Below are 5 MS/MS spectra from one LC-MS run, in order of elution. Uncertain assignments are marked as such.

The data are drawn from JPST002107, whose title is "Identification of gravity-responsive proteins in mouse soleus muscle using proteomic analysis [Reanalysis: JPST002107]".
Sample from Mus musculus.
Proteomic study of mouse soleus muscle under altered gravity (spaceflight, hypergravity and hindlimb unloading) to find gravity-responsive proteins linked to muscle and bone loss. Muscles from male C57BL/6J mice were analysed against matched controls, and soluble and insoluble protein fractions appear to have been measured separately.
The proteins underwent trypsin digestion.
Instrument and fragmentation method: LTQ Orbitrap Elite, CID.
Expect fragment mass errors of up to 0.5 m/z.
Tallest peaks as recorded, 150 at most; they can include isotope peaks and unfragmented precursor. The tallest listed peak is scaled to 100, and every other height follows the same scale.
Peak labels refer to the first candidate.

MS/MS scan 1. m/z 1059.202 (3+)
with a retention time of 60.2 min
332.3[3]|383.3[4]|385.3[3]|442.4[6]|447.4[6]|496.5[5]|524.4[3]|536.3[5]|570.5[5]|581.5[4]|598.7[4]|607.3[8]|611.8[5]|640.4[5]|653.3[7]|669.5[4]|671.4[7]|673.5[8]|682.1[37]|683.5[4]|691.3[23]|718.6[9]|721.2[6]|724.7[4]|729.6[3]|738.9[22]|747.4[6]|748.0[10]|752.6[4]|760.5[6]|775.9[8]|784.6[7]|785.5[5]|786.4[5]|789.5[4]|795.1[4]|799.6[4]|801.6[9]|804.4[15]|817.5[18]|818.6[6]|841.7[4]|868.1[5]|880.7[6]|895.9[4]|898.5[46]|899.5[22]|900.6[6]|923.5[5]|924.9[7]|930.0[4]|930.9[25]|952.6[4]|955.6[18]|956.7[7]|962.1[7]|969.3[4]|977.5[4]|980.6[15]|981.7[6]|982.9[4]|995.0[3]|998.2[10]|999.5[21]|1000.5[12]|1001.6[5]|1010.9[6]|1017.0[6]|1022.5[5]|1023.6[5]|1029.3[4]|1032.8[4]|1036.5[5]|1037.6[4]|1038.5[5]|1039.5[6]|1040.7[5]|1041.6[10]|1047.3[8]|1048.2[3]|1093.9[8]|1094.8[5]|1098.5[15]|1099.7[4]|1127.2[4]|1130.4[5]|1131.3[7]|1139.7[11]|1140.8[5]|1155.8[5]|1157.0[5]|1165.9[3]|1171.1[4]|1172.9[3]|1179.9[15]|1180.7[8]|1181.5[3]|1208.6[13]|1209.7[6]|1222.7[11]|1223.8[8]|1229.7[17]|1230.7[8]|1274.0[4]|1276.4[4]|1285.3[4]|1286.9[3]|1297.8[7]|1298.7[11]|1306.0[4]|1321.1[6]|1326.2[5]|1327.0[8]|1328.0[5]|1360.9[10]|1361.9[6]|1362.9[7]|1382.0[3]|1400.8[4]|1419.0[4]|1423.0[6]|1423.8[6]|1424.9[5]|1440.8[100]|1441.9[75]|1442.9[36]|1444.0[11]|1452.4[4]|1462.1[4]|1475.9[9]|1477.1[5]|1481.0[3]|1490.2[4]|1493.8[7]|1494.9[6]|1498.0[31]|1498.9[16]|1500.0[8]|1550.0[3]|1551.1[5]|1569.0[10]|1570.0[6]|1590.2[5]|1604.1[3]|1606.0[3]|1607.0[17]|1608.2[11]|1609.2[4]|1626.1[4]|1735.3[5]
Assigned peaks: none made
Candidate: not identified

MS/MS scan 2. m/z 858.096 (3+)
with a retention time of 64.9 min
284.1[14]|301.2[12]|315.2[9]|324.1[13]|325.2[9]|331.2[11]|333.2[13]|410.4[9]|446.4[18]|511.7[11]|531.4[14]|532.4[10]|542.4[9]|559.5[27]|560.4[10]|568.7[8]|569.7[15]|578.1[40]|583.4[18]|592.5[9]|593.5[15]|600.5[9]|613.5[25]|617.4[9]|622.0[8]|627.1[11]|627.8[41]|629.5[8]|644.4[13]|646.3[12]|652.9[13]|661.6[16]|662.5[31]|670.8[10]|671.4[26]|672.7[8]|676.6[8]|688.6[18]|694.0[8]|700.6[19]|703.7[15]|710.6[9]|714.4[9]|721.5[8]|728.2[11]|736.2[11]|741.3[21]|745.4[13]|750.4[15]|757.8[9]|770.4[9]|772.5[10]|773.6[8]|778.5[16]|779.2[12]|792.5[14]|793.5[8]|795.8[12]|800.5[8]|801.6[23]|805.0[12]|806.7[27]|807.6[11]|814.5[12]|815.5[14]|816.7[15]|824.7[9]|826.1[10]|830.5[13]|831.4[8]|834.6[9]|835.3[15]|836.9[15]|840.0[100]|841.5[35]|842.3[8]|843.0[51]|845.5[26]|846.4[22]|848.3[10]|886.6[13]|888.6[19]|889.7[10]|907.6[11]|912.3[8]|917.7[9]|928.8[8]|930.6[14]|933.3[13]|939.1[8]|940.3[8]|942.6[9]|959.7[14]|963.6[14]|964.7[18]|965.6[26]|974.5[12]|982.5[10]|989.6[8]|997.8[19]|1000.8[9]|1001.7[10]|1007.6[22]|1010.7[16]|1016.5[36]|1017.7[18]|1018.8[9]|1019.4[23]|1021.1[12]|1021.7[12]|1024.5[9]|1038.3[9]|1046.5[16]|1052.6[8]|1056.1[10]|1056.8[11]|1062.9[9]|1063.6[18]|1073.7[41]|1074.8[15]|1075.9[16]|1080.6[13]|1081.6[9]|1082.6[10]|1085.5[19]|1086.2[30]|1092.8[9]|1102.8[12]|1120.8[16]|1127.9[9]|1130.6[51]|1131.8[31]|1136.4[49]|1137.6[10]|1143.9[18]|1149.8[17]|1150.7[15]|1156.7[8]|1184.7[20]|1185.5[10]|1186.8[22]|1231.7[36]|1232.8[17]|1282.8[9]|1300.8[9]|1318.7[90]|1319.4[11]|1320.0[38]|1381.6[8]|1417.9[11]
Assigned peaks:
y14 1318.7
y12 1130.6
b16++ 843.0
y22++ 1136.4
b10++ 627.8
y11 1073.7
b9++ 578.1
y10 1016.5
y13 1231.7
y12 isotope 1131.8
y21++ 1086.2
y5 559.5
b11++ or y6-NH3 671.4
y7 801.6
b19++ 1007.6
y8 888.6
y4 446.4
y10 isotope 1017.7
y6 688.6
y13 isotope 1232.8
b21++ 1120.8
y11 isotope 1074.8
b13++ 750.4
y9 959.7
b4 531.4
b17++ 886.6
y3 333.2
b2 301.2
y20++ 1021.7
b5 646.3
y15 1417.9
y8 isotope 889.7
y5 isotope 560.4
Candidate: WNTEDK[Carboxymethyl]VSHVSTGGGASLELLEGK - 0.40; other - 0.60

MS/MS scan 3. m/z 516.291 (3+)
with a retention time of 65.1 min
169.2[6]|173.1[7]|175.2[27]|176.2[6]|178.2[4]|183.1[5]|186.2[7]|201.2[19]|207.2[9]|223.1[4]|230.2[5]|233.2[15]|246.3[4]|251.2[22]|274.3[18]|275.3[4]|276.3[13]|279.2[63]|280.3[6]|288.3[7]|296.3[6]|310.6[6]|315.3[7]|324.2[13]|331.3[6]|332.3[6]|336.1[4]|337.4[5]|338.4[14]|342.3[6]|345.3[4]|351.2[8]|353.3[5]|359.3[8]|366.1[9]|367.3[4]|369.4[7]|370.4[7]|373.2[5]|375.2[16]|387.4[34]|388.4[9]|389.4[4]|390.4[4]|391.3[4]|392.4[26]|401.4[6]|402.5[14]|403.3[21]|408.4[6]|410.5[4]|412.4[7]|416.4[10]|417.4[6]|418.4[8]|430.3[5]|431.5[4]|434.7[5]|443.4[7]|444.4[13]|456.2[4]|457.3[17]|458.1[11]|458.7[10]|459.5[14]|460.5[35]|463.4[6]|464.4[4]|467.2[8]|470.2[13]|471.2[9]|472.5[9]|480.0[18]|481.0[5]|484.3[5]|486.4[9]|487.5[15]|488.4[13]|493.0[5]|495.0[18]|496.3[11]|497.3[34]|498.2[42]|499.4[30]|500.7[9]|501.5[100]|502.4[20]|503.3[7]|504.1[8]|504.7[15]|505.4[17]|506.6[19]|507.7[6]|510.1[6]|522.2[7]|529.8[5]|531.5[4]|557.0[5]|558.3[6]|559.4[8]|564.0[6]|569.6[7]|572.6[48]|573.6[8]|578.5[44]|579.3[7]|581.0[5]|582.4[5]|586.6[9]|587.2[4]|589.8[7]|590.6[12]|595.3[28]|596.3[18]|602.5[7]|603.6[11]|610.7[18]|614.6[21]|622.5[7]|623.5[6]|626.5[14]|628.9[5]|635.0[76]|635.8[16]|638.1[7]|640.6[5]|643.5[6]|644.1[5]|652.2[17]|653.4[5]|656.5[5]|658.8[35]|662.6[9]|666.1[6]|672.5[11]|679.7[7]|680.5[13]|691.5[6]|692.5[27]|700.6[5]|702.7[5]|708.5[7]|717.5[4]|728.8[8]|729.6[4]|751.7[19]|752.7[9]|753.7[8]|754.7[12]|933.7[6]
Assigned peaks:
y4 501.5
y10++ 635.0
b2 279.2
y9++ 578.5
y3 387.4
y11++ 692.5
y1 175.2
b3 392.4
a2 251.2
y5 614.6
y4 isotope 502.4
y2 274.3
b4 505.4
y3 isotope 388.4
b7 933.7
Candidate: YDLLEK[Carbamidomethyl]NINIVR - 0.65; YDLLE[Carbamidomethyl]KNINIVR - 0.10; other - 0.25
The doubt is over which residue is modified.

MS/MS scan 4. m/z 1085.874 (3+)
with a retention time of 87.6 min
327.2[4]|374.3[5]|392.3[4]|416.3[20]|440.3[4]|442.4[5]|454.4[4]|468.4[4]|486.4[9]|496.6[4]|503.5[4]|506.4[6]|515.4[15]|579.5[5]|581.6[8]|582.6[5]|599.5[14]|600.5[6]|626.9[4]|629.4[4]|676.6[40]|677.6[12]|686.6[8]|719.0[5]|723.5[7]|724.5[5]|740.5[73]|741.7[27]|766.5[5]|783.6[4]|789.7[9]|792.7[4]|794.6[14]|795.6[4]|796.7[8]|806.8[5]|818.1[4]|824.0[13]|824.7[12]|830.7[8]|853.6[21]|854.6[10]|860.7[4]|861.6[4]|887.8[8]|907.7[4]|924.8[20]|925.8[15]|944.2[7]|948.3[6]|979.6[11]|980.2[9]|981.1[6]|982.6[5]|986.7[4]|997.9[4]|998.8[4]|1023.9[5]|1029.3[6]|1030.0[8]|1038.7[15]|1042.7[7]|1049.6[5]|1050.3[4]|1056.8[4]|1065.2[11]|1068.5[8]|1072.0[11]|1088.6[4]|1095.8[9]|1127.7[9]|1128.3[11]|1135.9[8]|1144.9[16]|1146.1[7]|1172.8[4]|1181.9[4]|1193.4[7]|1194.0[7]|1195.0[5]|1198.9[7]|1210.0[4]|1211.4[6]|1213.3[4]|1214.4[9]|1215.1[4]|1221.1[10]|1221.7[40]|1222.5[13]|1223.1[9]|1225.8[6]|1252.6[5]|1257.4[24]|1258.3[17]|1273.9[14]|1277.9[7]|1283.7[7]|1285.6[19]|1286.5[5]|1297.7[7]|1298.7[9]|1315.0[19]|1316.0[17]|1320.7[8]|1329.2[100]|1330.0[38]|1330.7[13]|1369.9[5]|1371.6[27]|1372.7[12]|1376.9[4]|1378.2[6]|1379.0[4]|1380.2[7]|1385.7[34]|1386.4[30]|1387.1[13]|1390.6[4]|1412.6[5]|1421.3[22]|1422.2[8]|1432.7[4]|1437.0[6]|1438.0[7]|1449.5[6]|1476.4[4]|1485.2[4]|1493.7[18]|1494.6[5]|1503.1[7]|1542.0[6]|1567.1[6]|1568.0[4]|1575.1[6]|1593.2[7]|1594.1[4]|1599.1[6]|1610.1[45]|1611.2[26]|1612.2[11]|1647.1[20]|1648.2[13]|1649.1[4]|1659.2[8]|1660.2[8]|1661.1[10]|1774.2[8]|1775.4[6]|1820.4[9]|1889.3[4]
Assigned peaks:
y6 740.5
b16 1610.1
y6 isotope 741.7
y25++ 1371.6
b16 isotope 1611.2
y23++ 1257.4
y7 853.6
b4 416.3
y14 1647.1
y8 924.8
y24++ 1315.0
y10 1144.9
b5 515.4
y8 isotope 925.8
y11 1273.9
y14 isotope 1648.2
y14++ 824.0
y7 isotope 854.6
y20++ or y10-NH3 1127.7
b8 830.7
y6-NH3 723.5
y4 506.4
y8-NH3 907.7
b20++ 1056.8
Candidate: [Carbamyl]-TTGIVLDSGDGVTHNVPIYEGYALPHAIM[Oxidation]R - 0.70; [Carbamyl]-TTGIVLDSGDGVTHNVPIYEGYALP[Oxidation]HAIMR - 0.10; other - 0.20
The doubt is over which residue is modified.

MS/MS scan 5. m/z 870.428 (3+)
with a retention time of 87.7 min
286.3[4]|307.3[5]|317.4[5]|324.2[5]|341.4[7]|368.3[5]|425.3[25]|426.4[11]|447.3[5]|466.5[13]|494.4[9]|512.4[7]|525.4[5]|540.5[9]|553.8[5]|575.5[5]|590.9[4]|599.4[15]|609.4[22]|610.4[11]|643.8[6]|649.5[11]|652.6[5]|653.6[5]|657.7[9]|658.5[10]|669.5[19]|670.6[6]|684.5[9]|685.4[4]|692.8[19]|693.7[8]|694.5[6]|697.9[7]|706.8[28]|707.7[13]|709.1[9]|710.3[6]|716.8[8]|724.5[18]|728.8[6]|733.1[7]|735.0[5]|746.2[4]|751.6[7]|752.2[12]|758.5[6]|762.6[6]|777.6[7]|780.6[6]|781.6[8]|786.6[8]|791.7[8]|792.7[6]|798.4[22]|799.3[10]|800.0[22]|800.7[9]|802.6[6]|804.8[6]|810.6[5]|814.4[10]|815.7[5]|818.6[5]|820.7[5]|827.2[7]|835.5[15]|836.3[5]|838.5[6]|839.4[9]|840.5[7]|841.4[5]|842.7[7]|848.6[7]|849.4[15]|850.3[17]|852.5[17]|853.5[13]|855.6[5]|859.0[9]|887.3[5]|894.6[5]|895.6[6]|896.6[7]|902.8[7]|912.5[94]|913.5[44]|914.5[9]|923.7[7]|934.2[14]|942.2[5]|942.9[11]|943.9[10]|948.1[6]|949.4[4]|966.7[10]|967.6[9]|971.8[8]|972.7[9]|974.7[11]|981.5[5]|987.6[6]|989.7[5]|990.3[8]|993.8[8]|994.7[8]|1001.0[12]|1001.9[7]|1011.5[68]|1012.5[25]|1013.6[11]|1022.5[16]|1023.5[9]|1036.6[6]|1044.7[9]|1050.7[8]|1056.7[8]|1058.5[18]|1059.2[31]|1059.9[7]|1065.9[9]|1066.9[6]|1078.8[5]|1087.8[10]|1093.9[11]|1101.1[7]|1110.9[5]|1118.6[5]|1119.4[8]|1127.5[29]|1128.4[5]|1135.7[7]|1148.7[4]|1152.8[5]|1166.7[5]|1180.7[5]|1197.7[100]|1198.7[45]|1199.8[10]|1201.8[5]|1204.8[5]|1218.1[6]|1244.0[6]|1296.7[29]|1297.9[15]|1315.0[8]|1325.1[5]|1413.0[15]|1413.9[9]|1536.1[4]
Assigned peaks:
y9 1197.7
y7 912.5
y8 1011.5
y9 isotope 1198.7
y7 isotope 913.5
y10 1296.7
y8 isotope 1012.5
y3 425.3
b5 609.4
y6 798.4
b13++ 800.0
y5 669.5
b6 724.5
y17++ 1058.5
b12 1413.0
y10 isotope 1297.9
b14++ 849.4
y16++ 1001.0
b5 isotope 610.4
b8 966.7
y6 isotope 799.3
b12 isotope 1413.9
b11++ 657.7
b4 494.4
y4 540.5
y5 isotope 670.6
b7 838.5
Candidate: GIWHN[Deamidated]DNKSFLVWVNEEDHLR - 0.90
Explained intensity: 41% | Bond coverage: 13 of 20 | Protein's organism: Mus musculus | Order not shown by the fragments: G1-H4, S9-L11, H19-R21